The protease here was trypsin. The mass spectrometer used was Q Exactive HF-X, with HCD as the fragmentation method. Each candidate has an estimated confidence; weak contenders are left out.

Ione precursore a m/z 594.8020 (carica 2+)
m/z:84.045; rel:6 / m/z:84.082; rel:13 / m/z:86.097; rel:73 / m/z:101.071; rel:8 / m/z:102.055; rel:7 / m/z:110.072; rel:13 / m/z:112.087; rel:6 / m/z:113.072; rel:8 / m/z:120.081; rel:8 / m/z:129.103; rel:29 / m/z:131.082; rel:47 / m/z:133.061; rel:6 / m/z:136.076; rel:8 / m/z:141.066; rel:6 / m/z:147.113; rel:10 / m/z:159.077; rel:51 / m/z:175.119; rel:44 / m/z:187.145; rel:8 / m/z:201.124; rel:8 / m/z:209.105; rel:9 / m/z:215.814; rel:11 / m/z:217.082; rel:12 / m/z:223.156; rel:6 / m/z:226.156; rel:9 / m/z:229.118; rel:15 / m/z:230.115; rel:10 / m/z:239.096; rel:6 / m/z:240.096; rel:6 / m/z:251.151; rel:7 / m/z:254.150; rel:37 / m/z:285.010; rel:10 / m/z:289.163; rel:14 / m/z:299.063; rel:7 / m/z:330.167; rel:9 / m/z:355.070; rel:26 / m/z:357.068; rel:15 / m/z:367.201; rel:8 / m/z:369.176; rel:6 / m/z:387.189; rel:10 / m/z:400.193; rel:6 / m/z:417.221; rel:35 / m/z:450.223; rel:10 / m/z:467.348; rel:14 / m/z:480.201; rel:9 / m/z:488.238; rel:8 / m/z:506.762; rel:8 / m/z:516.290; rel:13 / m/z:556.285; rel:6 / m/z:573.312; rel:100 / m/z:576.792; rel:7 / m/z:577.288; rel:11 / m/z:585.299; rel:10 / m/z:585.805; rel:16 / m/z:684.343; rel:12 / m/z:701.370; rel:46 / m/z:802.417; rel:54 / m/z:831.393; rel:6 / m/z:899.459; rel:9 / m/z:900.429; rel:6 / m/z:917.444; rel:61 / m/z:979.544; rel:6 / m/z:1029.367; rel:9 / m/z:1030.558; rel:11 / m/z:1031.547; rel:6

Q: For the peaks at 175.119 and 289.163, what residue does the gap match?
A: The gap amounts to 114.044; the matching residue is asparagine (N) at residue mass 114.043.

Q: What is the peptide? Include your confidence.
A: GTLDTQGVQNR - near certain

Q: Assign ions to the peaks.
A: 573.312: y5 | 86.097: Imm-L/I | 917.444: y8 | 802.417: y7 | 159.077: b2 | 131.082: a2 | 701.370: y6 | 175.119: y1 | 254.150: b3-H2O | 417.221: y3 | 229.118: int(LD) | 289.163: y2 | 516.290: y4 | 684.343: y6-NH3 | 217.082: int(DT) | 230.115: int(TQ) | 387.189: b4 | 450.223: y8-H2O++ | 330.167: int(TLD) | 506.762: y9-H2O++ | 488.238: b5 | 201.124: int(LD-CO) | 101.071: Imm-Q | 112.087: Imm-R-NH3 | 141.066: b2-H2O | 400.193: y3-NH3 | 84.045: Imm-Q-NH3 | 369.176: b4-H2O | 556.285: y5-NH3

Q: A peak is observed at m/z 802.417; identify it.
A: At m/z 802.417: y7, corresponding to the last 7 residues (TQGVQNR), charge 1+.